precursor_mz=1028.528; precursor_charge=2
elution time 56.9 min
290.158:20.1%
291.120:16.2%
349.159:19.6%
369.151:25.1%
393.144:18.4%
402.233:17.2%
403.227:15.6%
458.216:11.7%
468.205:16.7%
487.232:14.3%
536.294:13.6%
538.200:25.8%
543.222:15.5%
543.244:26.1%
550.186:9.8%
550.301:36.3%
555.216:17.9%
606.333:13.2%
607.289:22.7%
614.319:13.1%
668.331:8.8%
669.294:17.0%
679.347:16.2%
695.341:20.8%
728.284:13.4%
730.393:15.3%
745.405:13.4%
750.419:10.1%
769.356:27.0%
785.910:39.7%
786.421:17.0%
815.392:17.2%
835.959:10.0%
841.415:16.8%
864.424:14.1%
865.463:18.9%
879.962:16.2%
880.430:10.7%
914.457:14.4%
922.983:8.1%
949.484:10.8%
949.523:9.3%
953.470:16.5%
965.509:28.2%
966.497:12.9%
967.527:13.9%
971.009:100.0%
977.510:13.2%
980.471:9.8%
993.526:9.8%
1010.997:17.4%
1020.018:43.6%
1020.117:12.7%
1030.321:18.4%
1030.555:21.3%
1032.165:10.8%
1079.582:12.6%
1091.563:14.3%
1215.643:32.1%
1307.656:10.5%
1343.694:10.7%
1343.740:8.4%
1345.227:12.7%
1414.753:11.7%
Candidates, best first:
1) DPSSVGVAQHLTNTVFIDR: confident
Modifications: none
Formula: C89H142N26O30
Calculated monoisotopic mass: 2055.0385 Da
Source protein: Isoform 2 of Splicing regulatory glutamine/lysine-rich protein 1 (SREK1, Q8WXA9-2)
Precursor neutral mass: 2055.041 Da
Residues whose order the peaks leave open: P2-V5, H10-L11, T12-N13, T14-V15, I17-R19
Fragment annotation:
ion	m/z
y3	403.23
b5-18	468.21
b6	543.24
y4	550.30
b8-18	695.34
y6	750.42
y14^2	785.91
b9	841.42
y8	965.51
y18^2	971.01
prec-17^2	1020.02
b11	1091.56
y10	1215.64
y11	1343.69
y12	1414.75

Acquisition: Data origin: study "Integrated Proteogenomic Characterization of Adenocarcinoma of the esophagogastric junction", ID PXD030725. Sample: Homo sapiens. Protein cleavage by trypsin. Run on autoflex.